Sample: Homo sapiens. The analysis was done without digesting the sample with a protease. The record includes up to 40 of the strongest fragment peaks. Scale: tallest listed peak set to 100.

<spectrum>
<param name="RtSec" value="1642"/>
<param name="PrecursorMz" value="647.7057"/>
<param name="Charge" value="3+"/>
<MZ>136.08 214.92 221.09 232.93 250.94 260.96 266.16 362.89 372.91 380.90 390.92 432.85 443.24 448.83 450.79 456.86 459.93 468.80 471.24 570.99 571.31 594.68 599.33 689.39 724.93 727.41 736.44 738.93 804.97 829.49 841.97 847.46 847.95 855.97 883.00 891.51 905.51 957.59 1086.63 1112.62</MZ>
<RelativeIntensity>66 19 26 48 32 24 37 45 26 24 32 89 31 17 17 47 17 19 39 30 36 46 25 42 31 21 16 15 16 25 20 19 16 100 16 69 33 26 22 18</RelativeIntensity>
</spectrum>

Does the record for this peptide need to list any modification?
No, none to report.

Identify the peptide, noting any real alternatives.
YGIHKQKEKSRLQGGVL 99%

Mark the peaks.
136.08	imm. Y
221.09	b2
443.24	a4
471.24	b4
599.33	b5
829.49	y8
847.46	b15-NH3^2
855.97	b15^2
905.51	b16^2
957.59	y9
1086.63	y10
1112.62	b9